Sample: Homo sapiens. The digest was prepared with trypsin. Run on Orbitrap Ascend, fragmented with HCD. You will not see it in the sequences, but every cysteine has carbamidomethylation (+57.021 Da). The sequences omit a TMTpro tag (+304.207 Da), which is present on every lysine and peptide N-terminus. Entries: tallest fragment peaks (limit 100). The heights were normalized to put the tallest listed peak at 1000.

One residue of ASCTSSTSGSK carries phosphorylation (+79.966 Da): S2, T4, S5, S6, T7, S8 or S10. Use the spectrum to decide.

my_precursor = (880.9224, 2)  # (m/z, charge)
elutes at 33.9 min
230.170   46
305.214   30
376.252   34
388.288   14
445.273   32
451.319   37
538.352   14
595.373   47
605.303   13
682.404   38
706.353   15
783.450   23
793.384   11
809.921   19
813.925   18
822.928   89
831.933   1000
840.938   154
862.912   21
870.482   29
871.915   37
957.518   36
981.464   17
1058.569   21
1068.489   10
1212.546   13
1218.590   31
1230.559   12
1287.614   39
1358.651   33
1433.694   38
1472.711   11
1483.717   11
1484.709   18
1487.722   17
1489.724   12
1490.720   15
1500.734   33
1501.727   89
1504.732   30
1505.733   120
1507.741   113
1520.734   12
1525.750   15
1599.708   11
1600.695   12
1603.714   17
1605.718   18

The modification resides on S2; written in full, AS(ph)CTSSTSGSK. Modification at S2 explains y8 at 1058.569 and y9 at 1218.590; modification at T4 does not. Looking at y7 at 957.518, y8 at 1058.569 and y9 at 1218.590, the match is with S2, not with S5. Fits S2, not S6: y6 at 870.482, y7 at 957.518 and y9 at 1218.590.

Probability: 99%
Fragment ions: 451.319: y1, 538.352: y2, 595.373: y3, 682.404: y4, 783.450: y5, 870.482: y6, 957.518: y7, 1058.569: y8, 1218.590: y9, 376.252: b1, 1287.614: y10-98, 445.273: b2-98, 605.303: b3-98, 706.353: b4-98, 793.384: b5-98, 981.464: b7-98, 1068.489: b8-98, 1212.546: b10-98, 831.933: precursor-98(2+), 871.915: precursor-18(2+), 305.214: tag ion